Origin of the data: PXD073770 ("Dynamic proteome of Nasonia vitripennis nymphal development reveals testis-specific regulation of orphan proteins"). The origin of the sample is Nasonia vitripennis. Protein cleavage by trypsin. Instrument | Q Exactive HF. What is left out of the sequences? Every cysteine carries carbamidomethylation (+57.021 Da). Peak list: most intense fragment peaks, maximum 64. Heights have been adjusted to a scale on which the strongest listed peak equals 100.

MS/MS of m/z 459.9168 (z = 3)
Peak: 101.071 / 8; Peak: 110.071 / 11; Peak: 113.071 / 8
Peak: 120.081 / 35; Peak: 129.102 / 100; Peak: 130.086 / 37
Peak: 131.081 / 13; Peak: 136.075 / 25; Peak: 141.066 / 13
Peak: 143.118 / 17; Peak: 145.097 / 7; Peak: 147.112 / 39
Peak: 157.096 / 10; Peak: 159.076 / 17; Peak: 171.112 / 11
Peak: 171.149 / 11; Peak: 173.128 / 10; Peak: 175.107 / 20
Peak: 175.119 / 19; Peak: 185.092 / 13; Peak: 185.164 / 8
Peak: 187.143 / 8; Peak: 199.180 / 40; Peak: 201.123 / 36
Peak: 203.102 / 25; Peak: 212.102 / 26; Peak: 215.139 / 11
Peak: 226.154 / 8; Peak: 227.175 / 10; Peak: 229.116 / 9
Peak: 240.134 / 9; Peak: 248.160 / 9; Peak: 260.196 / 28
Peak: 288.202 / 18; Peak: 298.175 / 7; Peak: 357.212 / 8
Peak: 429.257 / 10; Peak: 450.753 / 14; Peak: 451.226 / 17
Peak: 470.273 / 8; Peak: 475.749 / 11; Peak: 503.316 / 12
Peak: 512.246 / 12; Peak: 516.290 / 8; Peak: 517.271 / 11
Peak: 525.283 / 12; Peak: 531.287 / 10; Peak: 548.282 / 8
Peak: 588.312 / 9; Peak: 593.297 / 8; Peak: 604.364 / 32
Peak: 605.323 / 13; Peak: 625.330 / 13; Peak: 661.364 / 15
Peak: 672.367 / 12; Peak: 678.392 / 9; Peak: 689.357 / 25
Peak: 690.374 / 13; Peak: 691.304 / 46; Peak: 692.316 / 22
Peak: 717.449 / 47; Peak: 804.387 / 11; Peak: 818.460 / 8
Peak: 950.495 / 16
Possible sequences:
* GTAVVN(deam)GQFKDIK (confidence 0.95)
Mods: deamidation on N6; Monoisotopic mass: 1376.7300 Da; Backbone bonds with an ion: 6 of 12; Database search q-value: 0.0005; Source protein: thioredoxin-dependent peroxiredoxin (100116729, A0A7M7LLE0); Location: 15-27; Species: Nasonia vitripennis; Precursor neutral mass: 1376.729 Da; Order not fixed by the main ion series: G1-T2, A3-V4, N6-F9, K10-D11
Ions assigned: 101.07 = Q immonium, 120.08 = F immonium, 129.10 = y1-H2O, 130.09 = y1-NH3, 131.08 = a2, 141.07 = b2-H2O, 147.11 = y1, 159.08 = b2, 212.10 = b3-H2O, 260.20 = y2, 357.21 = y3-H2O, 475.75 = y8^2, 503.32 = y4, 525.28 = y9^2, 950.50 = y8